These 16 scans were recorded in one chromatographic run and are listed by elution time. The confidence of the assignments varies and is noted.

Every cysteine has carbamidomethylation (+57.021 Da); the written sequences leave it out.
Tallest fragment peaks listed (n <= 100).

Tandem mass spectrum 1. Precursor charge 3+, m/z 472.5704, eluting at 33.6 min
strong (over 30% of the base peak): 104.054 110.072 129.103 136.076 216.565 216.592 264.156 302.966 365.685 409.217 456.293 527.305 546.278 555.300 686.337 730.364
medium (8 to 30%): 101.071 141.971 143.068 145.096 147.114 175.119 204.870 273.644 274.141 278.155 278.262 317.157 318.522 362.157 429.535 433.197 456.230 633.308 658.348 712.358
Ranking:
1. QRNGVMPSHFSR: 99%
Mods: none | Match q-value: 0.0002 | Precursor neutral mass: 1414.689 Da
Fragment assignments:
730.364  y_6
555.300  b_5
110.072  immonium H
365.685  y_6(2+)
686.337  b_6
104.054  immonium M
546.278  y_4
409.217  y_3
527.305  a_5
175.119  y_1
633.308  y_5
273.644  y_4(2+)
658.348  a_6
317.157  y_5(2+)
456.230  b_4
101.071  a_1
278.155  b_5(2+)
712.358  y_6-H2O

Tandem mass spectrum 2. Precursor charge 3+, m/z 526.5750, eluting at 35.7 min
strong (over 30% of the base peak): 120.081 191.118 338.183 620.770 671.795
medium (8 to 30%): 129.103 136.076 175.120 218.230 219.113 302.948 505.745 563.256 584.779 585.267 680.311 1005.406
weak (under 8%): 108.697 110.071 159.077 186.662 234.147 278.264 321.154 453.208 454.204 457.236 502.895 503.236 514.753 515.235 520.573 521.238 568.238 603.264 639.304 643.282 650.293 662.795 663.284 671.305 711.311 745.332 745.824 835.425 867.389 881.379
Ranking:
1. AFGSGYRRDDDYR: 90%
Mods: none | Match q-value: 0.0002 | Precursor neutral mass: 1576.703 Da
Fragment assignments:
338.183  y_2
620.770  b_11(2+)
191.118  a_2
120.081  immonium F
671.795  y_11-NH3(2+)
563.256  b_10(2+)
175.120  y_1
219.113  b_2
505.745  b_9(2+)
136.076  immonium Y
680.311  y_11(2+)
745.332  y_12-NH3(2+)
502.895  y_12(3+)
453.208  y_3
643.282  y_10-NH3(2+)
671.305  y_11-H2O(2+)
568.238  y_4
321.154  y_2-NH3
520.573  prec-H2O(3+)

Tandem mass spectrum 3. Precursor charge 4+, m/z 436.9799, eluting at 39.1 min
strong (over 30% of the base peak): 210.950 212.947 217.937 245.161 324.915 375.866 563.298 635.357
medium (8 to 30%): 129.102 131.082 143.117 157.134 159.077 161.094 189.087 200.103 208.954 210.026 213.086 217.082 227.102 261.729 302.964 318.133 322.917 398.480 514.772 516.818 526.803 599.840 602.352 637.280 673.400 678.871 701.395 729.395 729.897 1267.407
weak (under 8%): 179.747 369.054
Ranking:
1. ASETSAFSRPVLSHQK: 90%
Mods: none | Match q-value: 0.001 | Precursor neutral mass: 1743.890 Da
Fragment assignments:
635.357  y_11(2+)
678.871  y_12(2+)
599.840  y_10(2+)
131.082  a_2
129.102  y_1-H2O
729.897  y_13(2+) 13C
729.395  y_13(2+)
159.077  b_2

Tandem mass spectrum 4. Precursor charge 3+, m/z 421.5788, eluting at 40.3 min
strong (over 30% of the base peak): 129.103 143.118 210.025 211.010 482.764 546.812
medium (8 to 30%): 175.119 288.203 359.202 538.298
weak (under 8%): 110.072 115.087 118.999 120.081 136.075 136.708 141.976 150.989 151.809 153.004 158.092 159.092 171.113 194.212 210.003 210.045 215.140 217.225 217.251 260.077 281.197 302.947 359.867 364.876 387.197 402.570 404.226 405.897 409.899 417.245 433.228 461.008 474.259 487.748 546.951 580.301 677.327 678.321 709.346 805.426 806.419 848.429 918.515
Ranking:
1. GLKVREYELR: 99%
Mods: none | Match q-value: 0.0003 | Precursor neutral mass: 1261.715 Da
Fragment assignments:
546.812  y_8(2+)
143.118  a_2
482.764  y_7(2+)
288.203  y_2
175.119  y_1
538.298  y_8-NH3(2+)
433.228  y_6(2+)
402.570  y_9(3+)
364.876  y_8(3+)
171.113  b_2
417.245  y_3
136.075  immonium Y
158.092  y_1-NH3
709.346  y_5
580.301  y_4
848.429  y_6-NH3
281.197  b_3-H2O

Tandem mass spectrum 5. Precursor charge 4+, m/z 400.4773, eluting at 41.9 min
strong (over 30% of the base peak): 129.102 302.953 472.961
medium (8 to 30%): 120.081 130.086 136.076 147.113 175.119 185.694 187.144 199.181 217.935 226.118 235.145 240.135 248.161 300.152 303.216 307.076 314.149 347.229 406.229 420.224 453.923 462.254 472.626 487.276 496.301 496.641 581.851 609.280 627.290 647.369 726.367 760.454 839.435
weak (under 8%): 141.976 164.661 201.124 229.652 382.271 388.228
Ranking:
1. (-17.03)-QKYSHVILGDKVTK: 99%
Mods: cyclisation to pyroglutamate on the N-terminus | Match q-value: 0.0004 | Precursor neutral mass: 1597.880 Da
Fragment assignments:
129.102  y_1-H2O
627.290  b_5
147.113  y_1
347.229  y_3
760.454  y_7
136.076  immonium Y
130.086  y_1-NH3
248.161  y_2
647.369  y_6
314.149  b_5(2+)
726.367  b_6
839.435  b_7
420.224  b_7(2+)
609.280  b_5-H2O
453.923  y_12(3+)
240.135  b_2
229.652  y_4-NH3(2+)

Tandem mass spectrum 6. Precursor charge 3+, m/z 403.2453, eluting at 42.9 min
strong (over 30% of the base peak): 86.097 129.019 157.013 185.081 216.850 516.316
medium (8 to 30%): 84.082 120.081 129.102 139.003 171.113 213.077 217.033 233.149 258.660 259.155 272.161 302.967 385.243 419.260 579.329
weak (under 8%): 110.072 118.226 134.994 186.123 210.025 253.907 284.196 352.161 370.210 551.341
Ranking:
1. KFFGVIPSGKK: 90%
Mods: none | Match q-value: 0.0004 | Precursor neutral mass: 1206.714 Da
Fragment assignments:
86.097  immonium L/I
516.316  y_5
579.329  b_5
84.082  immonium K-NH3
129.102  y_1-H2O
258.660  y_5(2+)
419.260  y_4
120.081  immonium F
370.210  internal PSGK

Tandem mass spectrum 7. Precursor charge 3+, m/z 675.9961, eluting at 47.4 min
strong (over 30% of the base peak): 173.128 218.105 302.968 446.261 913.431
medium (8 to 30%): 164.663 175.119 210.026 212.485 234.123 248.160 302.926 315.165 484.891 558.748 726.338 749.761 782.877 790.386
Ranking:
1. SINFLHQVCHDQTPTTK: 90%
Mods: only the fixed ones | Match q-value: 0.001 | Precursor neutral mass: 2024.966 Da
Fragment assignments:
173.128  a_2
446.261  y_4
913.431  y_15(2+)
726.338  y_12(2+)
782.877  y_13(2+)
248.160  y_2
315.165  b_3
790.386  y_7

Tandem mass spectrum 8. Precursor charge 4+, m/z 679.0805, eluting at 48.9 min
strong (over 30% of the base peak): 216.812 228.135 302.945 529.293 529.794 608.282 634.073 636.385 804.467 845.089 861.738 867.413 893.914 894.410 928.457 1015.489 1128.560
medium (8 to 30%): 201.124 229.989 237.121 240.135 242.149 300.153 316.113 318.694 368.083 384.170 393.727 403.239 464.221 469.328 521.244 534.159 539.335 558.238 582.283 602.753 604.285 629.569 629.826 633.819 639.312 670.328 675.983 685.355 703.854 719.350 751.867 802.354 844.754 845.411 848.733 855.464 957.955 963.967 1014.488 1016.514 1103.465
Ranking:
1. IGEEEIQKPEEKVTWDGHSGSMAR: 90%
Mods: none | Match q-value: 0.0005 | Precursor neutral mass: 2712.293 Da
Fragment assignments:
867.413  y_23(3+)
894.410  y_16(2+) 13C
893.914  y_16(2+)
608.282  y_6
957.955  y_17(2+)
802.354  y_8
719.350  y_19(3+)
521.244  y_5
558.238  b_5
1103.465  y_10
604.285  y_21(4+)
464.221  y_4
602.753  y_11(2+)
300.153  b_3
316.113  internal GEE

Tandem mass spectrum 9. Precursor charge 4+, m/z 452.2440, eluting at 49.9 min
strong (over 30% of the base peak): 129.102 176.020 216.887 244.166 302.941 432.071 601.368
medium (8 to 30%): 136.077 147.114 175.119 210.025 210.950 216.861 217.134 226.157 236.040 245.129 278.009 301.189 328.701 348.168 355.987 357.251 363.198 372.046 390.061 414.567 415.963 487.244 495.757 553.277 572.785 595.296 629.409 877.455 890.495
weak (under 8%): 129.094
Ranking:
1. FREKIDNSNTPFLPK: 90%
Mods: none | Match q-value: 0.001 | Precursor neutral mass: 1804.947 Da
Fragment assignments:
244.166  y_2
129.102  y_1-H2O
601.368  y_5
357.251  y_3
487.244  b_8-NH3(2+)
147.114  y_1
301.189  y_5(2+)
495.757  b_8(2+)
328.701  b_5-H2O(2+)
226.157  y_2-H2O

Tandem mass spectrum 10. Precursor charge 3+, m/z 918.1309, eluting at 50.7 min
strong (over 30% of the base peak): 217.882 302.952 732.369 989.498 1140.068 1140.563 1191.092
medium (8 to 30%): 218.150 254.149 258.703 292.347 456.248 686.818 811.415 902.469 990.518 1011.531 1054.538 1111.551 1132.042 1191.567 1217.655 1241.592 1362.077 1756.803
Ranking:
1. GLTTTGNSSLNSTSNTKVSAVPTNMAAK: 90%
Mods: none | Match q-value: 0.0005 | Precursor neutral mass: 2751.371 Da
Fragment assignments:
732.369  y_7
1140.563  y_23(2+) 13C
989.498  y_10
1140.068  y_23(2+)
456.248  b_5-H2O
1054.538  y_21(2+)
254.149  b_3-H2O
1111.551  y_22(2+)
902.469  y_9
218.150  y_2

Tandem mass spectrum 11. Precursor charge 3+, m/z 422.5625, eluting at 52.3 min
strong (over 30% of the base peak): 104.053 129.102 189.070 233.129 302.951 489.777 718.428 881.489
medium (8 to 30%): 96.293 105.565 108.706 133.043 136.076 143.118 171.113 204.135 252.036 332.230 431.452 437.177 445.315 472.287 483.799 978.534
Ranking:
1. MGVPYCIIKGK: 99%
Mods: only the fixed ones | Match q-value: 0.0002 | Precursor neutral mass: 1264.666 Da
Fragment assignments:
489.777  y_8(2+)
129.102  y_1-H2O
104.053  immonium M
189.070  b_2
718.428  y_6
881.489  y_7
332.230  y_3
445.315  y_4
204.135  y_2
136.076  immonium Y
133.043  immonium C(cam)

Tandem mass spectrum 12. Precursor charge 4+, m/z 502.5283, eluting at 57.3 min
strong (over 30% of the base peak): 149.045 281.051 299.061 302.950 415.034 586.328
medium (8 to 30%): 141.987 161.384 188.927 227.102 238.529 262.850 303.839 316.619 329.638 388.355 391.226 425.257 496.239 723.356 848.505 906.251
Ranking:
1. MQHVVQLPPEPVQVLHR: 90%
Mods: none | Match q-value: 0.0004 | Precursor neutral mass: 2006.084 Da
Fragment assignments:
586.328  y_10(2+)
848.505  y_7
425.257  y_3
723.356  b_6
496.239  b_4
391.226  y_10(3+)

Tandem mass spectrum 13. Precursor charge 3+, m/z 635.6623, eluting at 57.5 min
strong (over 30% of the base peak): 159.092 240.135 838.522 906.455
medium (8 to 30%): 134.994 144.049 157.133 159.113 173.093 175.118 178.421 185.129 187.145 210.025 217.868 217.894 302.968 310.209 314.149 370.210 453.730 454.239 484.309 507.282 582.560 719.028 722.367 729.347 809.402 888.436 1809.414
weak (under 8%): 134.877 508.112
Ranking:
1. LAWTLTANQPSSQATTSK: 90%
Mods: none | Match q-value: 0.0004 | Precursor neutral mass: 1903.965 Da
Fragment assignments:
906.455  y_9
453.730  y_9(2+)
722.367  y_7
173.093  internal TA
809.402  y_8
888.436  y_9-H2O
185.129  b_2
157.133  a_2
507.282  y_5
314.149  internal ANQ

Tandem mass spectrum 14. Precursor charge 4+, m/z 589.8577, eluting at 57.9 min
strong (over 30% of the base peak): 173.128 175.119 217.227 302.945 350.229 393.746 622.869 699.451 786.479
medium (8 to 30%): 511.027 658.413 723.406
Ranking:
1. SLKYGKLGQGVLVQVSPSLVKR: 60%
Precursor neutral mass: 2355.402 Da
Fragment assignments:
699.451  y_6
173.128  a_2
786.479  y_7
175.119  y_1
350.229  y_6(2+)
393.746  y_7(2+)
622.869  b_12(2+)

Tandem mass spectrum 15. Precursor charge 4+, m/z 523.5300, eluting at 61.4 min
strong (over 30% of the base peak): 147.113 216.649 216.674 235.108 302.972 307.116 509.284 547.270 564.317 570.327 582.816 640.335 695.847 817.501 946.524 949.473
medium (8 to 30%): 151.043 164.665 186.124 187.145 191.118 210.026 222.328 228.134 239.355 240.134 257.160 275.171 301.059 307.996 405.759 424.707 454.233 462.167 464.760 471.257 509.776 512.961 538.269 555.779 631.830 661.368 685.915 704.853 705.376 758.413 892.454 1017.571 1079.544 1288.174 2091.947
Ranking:
1. NVKEVLEDFAEDGEKKIK: 90%
Mods: none | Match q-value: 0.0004 | Precursor neutral mass: 2090.091 Da
Fragment assignments:
570.327  b_5
147.113  y_1
640.335  y_11(2+)
509.284  y_9(2+)
695.847  y_12-H2O(2+)
946.524  y_8
582.816  y_10(2+)
454.233  b_4-NH3
471.257  b_4
704.853  y_12(2+)
464.760  y_8-H2O(2+)
186.124  a_2

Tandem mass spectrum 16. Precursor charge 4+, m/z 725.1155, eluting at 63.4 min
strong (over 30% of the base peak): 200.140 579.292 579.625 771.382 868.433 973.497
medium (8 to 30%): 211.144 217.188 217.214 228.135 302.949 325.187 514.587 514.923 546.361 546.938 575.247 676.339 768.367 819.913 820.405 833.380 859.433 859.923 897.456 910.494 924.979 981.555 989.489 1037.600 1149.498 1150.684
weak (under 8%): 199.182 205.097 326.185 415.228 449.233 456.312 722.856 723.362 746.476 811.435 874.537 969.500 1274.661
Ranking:
1. LKEEDM(+15.99)AMNAQQDNILYQTVTGLKK: 85%
2. LKEEDMAM(+15.99)NAQQDNILYQTVTGLKK: 5%
These differ only in where the modification sits.
Mods: oxidation on M6 | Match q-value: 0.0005 | Precursor neutral mass: 2896.433 Da
Fragment assignments for the first candidate:
833.380  b_7
1037.600  y_9
1150.684  y_10
910.494  y_16(2+)
546.361  y_5
575.247  b_10(2+)
1149.498  b_10
746.476  y_7
874.537  y_8

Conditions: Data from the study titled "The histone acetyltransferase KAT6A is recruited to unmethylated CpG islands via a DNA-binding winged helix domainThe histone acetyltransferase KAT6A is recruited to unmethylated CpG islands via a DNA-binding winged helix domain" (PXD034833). Taxonomy: Homo sapiens. Affinity purification–mass spectrometry to identify interaction partners of the histone acetyltransferase KAT6A. FLAG-HA-tagged wild-type KAT6A, a winged helix WH1 KQ-AA DNA-binding mutant and a FLAG-HA-GFP control were stably expressed in HEK293 cells and immunoprecipitated, in biological triplicates. Whole cell NP-40 extracts; FLAG M2 agarose immunoprecipitation; on-bead trypsin digestion after reduction/alkylation; nanoLC C18 25 cm, 50-min gradient; Q Exactive HF data-dependent top10 acquisition, label free. The sample: strain: HEK293; material: cells; extract: FLAG immunoprecipitation. Proteins were digested with trypsin. Fragmentation by HCD; spectra measured on Q Exactive HF.